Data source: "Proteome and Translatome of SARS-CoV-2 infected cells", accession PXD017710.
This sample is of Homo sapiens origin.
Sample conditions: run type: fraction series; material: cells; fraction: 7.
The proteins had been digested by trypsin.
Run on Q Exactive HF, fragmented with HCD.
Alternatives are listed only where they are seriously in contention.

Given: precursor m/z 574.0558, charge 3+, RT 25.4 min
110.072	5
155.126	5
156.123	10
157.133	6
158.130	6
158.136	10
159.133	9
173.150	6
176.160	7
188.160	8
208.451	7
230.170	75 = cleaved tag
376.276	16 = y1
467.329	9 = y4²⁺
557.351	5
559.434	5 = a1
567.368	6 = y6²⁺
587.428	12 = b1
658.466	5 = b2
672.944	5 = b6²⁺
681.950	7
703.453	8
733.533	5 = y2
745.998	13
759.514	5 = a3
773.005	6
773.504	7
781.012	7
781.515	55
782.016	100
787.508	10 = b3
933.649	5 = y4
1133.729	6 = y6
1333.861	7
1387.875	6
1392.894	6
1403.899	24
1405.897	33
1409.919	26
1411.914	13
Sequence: [TMT6plex]-K[TMT6plex]AESLK[TMT6plex]K[TMT6plex] (confidence 0.99)
Mods: a TMT 6/10/11-plex tag on the N-terminus, a TMT 6/10/11-plex tag on K1, a TMT 6/10/11-plex tag on K6 and a TMT 6/10/11-plex tag on K7 | Formula: C67[13C]16H146N14[15N]4O19 | Calculated mass: 1719.1430 Da | Mass error: +1.5 ppm | Matched intensity: 29% | Cleavages seen: 5 of 6 | Protein match: Alanine--tRNA ligase, cytoplasmic (AARS1, P49588)